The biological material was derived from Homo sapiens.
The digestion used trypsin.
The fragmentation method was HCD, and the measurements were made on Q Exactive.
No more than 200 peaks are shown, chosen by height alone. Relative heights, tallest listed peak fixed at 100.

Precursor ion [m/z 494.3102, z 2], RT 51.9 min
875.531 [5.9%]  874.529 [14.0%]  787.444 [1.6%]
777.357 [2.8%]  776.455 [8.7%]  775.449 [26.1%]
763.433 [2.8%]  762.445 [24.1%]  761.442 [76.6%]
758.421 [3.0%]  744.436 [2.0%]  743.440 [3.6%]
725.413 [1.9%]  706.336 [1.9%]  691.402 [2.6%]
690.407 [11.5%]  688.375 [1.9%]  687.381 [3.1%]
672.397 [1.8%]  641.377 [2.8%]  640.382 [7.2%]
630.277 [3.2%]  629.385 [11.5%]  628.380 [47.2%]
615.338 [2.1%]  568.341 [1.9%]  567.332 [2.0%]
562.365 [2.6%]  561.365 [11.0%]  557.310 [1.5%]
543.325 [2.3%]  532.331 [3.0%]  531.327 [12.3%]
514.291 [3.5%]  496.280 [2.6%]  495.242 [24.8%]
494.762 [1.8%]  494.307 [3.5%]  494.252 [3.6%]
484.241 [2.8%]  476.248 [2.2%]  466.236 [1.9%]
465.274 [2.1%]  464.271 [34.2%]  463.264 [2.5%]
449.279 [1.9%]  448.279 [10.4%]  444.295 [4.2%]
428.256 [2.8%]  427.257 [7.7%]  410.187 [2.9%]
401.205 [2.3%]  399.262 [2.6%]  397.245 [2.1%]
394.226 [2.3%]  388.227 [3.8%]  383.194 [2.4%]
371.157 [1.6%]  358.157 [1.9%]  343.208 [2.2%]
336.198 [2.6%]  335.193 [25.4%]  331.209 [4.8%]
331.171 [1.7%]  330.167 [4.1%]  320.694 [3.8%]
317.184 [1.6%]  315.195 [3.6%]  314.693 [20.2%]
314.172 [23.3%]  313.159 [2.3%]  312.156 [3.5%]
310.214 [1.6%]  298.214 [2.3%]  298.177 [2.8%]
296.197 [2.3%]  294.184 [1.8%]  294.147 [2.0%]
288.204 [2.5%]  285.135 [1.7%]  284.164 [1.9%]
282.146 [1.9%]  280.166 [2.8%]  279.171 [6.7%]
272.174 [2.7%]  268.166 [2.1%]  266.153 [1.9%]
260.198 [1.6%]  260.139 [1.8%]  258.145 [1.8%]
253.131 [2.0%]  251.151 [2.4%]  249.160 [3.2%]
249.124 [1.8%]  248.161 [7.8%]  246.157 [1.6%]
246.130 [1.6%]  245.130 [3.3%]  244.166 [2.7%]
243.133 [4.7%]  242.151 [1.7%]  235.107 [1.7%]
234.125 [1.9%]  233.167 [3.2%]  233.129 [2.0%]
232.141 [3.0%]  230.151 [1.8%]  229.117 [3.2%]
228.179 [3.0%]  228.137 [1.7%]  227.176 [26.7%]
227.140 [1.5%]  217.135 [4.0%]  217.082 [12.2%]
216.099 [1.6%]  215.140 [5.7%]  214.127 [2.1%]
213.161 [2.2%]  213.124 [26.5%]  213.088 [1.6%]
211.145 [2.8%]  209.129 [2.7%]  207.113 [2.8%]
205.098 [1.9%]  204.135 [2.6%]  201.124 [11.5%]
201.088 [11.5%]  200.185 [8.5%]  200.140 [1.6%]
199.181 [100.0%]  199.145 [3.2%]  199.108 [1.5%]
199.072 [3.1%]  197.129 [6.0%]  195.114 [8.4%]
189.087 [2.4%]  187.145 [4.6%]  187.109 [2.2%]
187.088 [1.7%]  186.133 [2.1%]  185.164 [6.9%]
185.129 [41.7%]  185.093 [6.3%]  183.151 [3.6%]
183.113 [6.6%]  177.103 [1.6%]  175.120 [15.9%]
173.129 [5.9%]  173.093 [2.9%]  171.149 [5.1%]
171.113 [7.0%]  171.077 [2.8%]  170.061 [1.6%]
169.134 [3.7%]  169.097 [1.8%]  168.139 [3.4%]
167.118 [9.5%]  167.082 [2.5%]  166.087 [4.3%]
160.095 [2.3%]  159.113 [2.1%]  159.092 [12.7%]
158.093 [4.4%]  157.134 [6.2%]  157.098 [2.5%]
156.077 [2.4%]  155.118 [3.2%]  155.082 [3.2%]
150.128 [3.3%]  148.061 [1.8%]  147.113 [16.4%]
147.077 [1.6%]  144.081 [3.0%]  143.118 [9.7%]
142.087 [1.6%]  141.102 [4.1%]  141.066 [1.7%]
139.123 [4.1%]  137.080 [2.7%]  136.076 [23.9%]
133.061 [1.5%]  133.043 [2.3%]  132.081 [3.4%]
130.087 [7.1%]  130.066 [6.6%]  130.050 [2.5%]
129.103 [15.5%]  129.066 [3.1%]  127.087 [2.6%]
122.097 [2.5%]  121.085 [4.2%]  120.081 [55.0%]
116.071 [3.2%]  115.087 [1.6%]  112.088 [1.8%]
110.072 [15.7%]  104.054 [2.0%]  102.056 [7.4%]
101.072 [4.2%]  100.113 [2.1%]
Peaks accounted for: y1 +K at 147.113, y2 +T at 248.161, y3 +S at 335.193, y4 +L at 448.279, y5 +L at 561.365, y6 +E at 690.407, y7 +A at 761.442, y8 +I at 874.529, b2 +II at 227.176, b3 +A at 298.214, b4 +E at 427.257, y1-H2O at 129.103, y1-NH3 at 130.087, y2-H2O at 230.151, y3-H2O at 317.184, y6-H2O at 672.397, y7-H2O at 743.440, a2 at 199.181, a4 at 399.262, precursor++ at 494.307, internal-IAE at 314.172, imm(E) at 102.056, a2 M+1 at 200.185, b2 M+1 at 228.179, y3 M+1 at 336.198, b4 M+1 at 428.256, y4 M+1 at 449.279, y5 M+1 at 562.365, y7 M+1 at 762.445, y8 M+1 at 875.531
Best match: IIAELLSTK
Confidence: 99%
Modified residues: none; Formula: C45H82N10O14; Theoretical neutral mass: 986.6012 Da; Precursor mass error: +4.7 ppm; Intensity explained: 33%; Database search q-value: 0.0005; Taxon: Homo sapiens; Measured neutral mass: 986.606 Da; Peptide ends: one end was not made by the enzyme; Order taken from the database: none